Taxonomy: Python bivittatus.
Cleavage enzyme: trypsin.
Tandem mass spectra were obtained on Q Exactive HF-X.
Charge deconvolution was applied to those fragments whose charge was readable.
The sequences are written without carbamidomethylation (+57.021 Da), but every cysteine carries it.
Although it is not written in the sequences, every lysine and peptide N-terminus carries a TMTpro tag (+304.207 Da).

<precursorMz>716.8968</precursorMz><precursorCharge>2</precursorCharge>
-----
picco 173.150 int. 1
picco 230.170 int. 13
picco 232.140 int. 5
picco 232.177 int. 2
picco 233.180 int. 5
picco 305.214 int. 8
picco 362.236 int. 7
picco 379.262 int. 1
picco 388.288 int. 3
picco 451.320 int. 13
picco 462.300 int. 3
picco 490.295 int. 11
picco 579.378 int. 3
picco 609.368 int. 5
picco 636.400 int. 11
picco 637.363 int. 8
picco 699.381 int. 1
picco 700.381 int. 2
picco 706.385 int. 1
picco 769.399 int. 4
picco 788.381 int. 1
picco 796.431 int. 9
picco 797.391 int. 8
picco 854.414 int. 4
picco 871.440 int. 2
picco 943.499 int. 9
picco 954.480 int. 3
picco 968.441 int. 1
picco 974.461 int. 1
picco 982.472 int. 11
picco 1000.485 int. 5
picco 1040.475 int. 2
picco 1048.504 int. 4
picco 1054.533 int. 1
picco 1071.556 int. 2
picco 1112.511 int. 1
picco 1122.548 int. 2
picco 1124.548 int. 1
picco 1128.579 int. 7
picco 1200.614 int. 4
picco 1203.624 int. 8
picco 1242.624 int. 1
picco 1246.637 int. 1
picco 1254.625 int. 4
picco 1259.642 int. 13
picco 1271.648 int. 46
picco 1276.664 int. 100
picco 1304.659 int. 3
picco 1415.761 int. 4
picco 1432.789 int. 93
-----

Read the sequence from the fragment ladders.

The precursor ion (m/z 716.8968, charge 2+) has a neutral mass of 1431.779 Da.

y series (read from the C-terminus; start 19.018, water plus a proton):
y1 451.320: +432.302 = K(+304.21)
y2 579.378: +128.058 = Q
y3 636.400: +57.022 = G
y4 796.431: +160.031 = C(+57.02)
y5 943.499: +147.068 = F
y6 1071.556: +128.057 = Q
Last y ion to whole peptide (MH+): 361.23 = G with the terminal +304.21

b ladder from the N-terminus, baseline proton = 1.007:
b1 362.236: +361.229 = G with the terminal +304.21
b2 490.295: +128.059 = Q
b3 637.363: +147.068 = F
b4 797.391: +160.028 = C(+57.02)
b5 854.414: +57.023 = G
b6 982.472: +128.058 = Q
How far from the last b ion to MH+ minus water? 432.30 = K(+304.21)

Match = GQFCGQK, mass (calc.) = 1431.779 Da.

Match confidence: firm
Assignments:
305.214 → whole tag
362.236 → b1
451.320 → y1
462.300 → a2
490.295 → b2
579.378 → y2
609.368 → a3
636.400 → y3
637.363 → b3
769.399 → a4
796.431 → y4
797.391 → b4
854.414 → b5
943.499 → y5
954.480 → a6
982.472 → b6
1054.533 → y6-NH3
1071.556 → y6
1432.789 → parent